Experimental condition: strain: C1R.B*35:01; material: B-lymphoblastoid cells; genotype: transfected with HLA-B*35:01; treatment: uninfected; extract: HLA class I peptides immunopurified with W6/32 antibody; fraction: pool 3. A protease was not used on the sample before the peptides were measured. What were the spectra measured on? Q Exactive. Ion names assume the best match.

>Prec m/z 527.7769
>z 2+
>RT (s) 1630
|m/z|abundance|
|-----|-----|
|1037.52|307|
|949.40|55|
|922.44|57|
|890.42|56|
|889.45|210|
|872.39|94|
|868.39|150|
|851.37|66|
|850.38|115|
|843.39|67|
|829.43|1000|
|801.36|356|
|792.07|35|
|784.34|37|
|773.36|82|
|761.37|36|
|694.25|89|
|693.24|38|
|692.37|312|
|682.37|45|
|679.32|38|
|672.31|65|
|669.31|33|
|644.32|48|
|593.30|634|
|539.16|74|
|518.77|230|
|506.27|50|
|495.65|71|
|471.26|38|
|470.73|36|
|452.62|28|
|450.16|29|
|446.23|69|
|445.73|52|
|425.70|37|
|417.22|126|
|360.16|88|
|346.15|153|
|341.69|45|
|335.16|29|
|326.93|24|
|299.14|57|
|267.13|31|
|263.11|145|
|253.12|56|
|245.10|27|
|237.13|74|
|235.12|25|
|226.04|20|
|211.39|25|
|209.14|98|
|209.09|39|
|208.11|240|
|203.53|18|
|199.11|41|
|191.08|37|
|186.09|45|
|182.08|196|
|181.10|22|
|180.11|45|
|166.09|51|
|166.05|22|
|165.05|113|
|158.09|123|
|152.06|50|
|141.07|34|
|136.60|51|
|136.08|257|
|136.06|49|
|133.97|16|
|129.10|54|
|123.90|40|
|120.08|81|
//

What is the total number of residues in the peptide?
Residues: 9.

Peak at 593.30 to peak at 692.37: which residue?
The gap is 99.07, which matches valine (V), residue mass 99.07.

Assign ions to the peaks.
y1 +F: 166.09
y4 +SPR: 506.27
y5 +S: 593.30
y6 +V: 692.37
y7 +H: 829.43
b2-18: 208.11
b2-17: 209.09
b3-17: 346.15
precursor-18^2: 518.77
internal HV-28: 209.14
internal PH: 235.12
internal HV: 237.13
imm F: 120.08

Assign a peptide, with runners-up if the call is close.
  QPHVSSPRF (prob. 99%)

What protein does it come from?
Basic leucine zipper transcriptional factor ATF-like (BATF, Q16520), residues 115 to 123.

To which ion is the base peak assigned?
That peak, m/z 829.43, is y7: the last 7 residues (HVSSPRF), charge 1+.